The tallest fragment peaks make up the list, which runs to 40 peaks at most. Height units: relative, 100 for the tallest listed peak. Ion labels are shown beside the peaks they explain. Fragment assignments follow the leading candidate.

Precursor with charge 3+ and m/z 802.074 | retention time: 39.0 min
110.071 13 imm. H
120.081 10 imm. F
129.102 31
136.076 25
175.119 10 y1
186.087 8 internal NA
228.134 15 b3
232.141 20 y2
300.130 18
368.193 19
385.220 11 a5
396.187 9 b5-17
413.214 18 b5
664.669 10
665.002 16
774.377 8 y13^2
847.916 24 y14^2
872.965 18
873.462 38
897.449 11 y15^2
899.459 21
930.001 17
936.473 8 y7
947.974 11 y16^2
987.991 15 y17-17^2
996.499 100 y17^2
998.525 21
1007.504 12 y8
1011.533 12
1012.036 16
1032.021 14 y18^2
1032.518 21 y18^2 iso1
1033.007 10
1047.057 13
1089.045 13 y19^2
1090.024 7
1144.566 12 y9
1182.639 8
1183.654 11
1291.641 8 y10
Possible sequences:
1) GGINAPTVFNAAFHAKQFWDGR, 99%
PTMs: none; Chemical formula: C111H158N32O29; Calculated mass: 2403.1872 Da; Backbone bonds with an ion: 13 of 21; Protein match: Cytochrome-c peroxidase (Amuc_1091, B2UR32); Taxon: Akkermansia muciniphila

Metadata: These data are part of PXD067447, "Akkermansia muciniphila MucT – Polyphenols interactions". The biological source of the sample is Akkermansia muciniphila ATCC BAA-835. The sample: strain: MucT (ATCC BAA-835); material: cells; medium: basal medium; treatment: vehicle control; time: 12 h. Proteins were proteolysed with trypsin. Instrument used: Orbitrap Exploris 480. Fragmentation used: HCD.